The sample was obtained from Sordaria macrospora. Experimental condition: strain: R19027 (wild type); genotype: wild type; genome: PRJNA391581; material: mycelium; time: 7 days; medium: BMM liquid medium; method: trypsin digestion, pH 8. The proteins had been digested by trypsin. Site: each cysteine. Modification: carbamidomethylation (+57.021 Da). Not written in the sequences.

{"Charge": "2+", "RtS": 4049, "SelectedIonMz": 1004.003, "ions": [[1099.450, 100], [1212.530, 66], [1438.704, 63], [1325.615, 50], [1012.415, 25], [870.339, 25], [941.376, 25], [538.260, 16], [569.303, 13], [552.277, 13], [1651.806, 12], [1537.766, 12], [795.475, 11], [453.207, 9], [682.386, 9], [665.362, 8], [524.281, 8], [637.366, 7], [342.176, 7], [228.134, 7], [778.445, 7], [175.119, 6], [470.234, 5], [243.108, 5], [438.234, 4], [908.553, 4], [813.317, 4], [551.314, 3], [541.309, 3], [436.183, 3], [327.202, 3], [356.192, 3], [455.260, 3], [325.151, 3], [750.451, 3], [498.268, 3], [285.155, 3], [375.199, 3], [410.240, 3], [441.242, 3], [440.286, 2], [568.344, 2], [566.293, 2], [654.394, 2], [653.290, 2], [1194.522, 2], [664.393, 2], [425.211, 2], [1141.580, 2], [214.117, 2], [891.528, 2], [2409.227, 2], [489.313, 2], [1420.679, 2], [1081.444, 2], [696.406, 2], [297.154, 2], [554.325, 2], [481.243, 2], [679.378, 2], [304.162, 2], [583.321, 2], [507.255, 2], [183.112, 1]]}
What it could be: {"AGVQNVLLISAAGCDYAER": 0.99}
Modifications: only the fixed ones; Elemental formula: C85H139N25O29S; Explained intensity: 89%; Species: Sordaria macrospora; Measured neutral mass: 2005.991 Da
Assignments: 175.119 [y1] | 214.117 [int NV] | 228.134 [b3] | 243.108 [int QN] | 285.155 [int GVQ] | 304.162 [y2] | 327.202 [int NVL] | 342.176 [int VQN] | 356.192 [b4] | 375.199 [y3] | 440.286 [int NVLL] | 441.242 [int VQNV] | 453.207 [b5-NH3] | 455.260 [int QNVL] | 470.234 [b5] | 538.260 [y4] | 541.309 [a6] | 552.277 [b6-NH3] | 569.303 [b6] | 653.290 [y5] | 654.394 [a7] | 665.362 [b7-NH3] | 682.386 [b7] | 778.445 [b8-NH3] | 795.475 [b8] | 813.317 [y6] | 870.339 [y7] | 891.528 [b9-NH3] | 908.553 [b9] | 941.376 [y8] | 1012.415 [y9] | 1081.444 [y10-H2O] | 1099.450 [y10] | 1194.522 [y11-H2O] | 1212.530 [y11] | 1325.615 [y12] | 1420.679 [y13-H2O] | 1438.704 [y13] | 1537.766 [y14] | 1651.806 [y15]